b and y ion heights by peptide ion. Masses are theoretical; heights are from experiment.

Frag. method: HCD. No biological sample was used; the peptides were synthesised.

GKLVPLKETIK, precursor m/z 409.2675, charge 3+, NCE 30
147.113	21	y1
186.124	25	b2
248.168	2	b5²⁺
260.197	4	y2
299.208	8	b3
309.695	5	y5²⁺
361.245	7	y3
398.276	28	b4
414.763	100	y7²⁺
433.279	1	b8²⁺
464.297	9	y8²⁺
483.803	2	b9²⁺
490.287	18	y4
495.329	8	b5
520.839	5	y9²⁺
608.413	2	b6
618.382	24	y5
731.466	10	y6
828.519	37	y7
966.598	2	b9

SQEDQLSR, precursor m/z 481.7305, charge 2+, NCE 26
175.119	4	y1
216.098	51	b2
262.151	13	y2
345.140	6	b3
375.235	10	y3
438.215	3	y7²⁺
460.167	2	b4
503.294	14	y4
618.321	31	y5
747.363	100	y6

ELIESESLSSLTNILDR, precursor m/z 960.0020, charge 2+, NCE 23
175.119	11	y1
243.134	25	b2
290.146	16	y2
356.218	13	b3
403.230	31	y3
485.261	16	b4
516.314	6	y4
572.293	6	b5
630.357	16	y5
701.335	10	b6
731.405	39	y6
788.367	17	b7
838.939	12	y15²⁺
844.489	13	y7
901.451	10	b8
931.521	47	y8
988.483	9	b9
1018.553	100	y9
1131.637	22	y10
1218.669	48	y11
1289.647	6	b12
1347.711	13	y12
1434.743	28	y13
1516.774	11	b14
1563.786	21	y14

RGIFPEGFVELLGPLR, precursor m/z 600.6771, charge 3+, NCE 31
175.119	8	y1
286.171	1	b5²⁺
327.214	2	b3
350.692	2	b6²⁺
379.203	5	b7²⁺
385.256	18	y3
442.277	100	y4
452.737	11	b8²⁺
474.282	14	b4
502.272	9	b9²⁺
555.361	46	y5
566.793	7	b10²⁺
623.335	2	b11²⁺
668.445	25	y6
700.378	7	b6
757.399	37	b7
797.488	40	y7
896.556	12	y8
904.468	56	b8
1003.536	14	b9
1100.646	2	y10
1132.579	42	b10
1245.663	12	b11

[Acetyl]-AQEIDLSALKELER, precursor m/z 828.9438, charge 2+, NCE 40
175.119	59	y1
242.114	100	b2
304.162	7	y2
371.156	69	b3
417.246	24	y3
429.756	1	y7²⁺
473.272	6	y8²⁺
484.240	13	b4
529.814	3	y9²⁺
546.288	19	y4
587.327	3	y10²⁺
599.267	4	b5
643.869	3	y11²⁺
674.383	22	y5
712.351	1	b6
787.467	18	y6
858.504	24	y7
945.536	49	y8
1058.620	35	y9
1173.647	52	y10
1286.731	20	y11
1415.774	9	y12

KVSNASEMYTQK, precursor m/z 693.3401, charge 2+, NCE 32
147.113	23	y1
228.171	21	b2
275.171	18	y2
315.203	8	b3
376.219	34	y3
429.246	2	b4
500.283	7	b5
539.282	20	y4
556.258	5	b10²⁺
587.315	3	b6
670.323	21	y5
716.357	13	b7
799.365	11	y6
847.398	21	b8
886.398	33	y7
957.435	18	y8
1010.461	16	b9
1071.478	15	y9
1111.509	11	b10
1158.510	100	y10
1239.567	8	b11
1257.578	30	y11

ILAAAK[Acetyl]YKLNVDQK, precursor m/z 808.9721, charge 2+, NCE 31
147.113	30	y1
227.175	100	b2
275.171	40	y2
298.213	68	b3
369.250	13	b4
390.198	31	y3
440.287	9	b5
589.332	14	y9²⁺
603.310	26	y5
610.392	21	b6
624.851	14	y10²⁺
660.370	55	y11²⁺
695.888	64	y12²⁺
716.394	44	y6
752.430	34	y13²⁺
844.489	39	y7
901.551	8	b8
1007.552	82	y8
1014.635	22	b9
1177.658	43	y9
1248.695	55	y10
1319.732	31	y11
1342.773	38	b12
1390.769	55	y12

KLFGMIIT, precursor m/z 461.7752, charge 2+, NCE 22
120.066	52	y1
233.150	17	y2
242.186	2	b2
345.704	3	b6²⁺
346.234	1	y3
389.255	2	b3
402.246	5	b7²⁺
577.317	14	b5
690.401	100	b6
803.485	72	b7

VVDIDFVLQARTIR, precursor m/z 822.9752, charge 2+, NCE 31
175.119	27	y1
199.144	7	b2
314.171	20	b3
552.338	100	y9²⁺
666.393	87	y11²⁺
723.907	13	y12²⁺

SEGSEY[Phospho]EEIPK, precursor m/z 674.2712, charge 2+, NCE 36
147.113	16	y1
217.082	40	b2
244.166	100	y2
274.103	11	b3
357.250	11	y3
361.135	1	b4
486.292	5	y4
537.723	1	y8²⁺
615.335	6	y5
858.365	13	y6
987.407	6	y7
1074.439	5	y8
1131.461	13	y9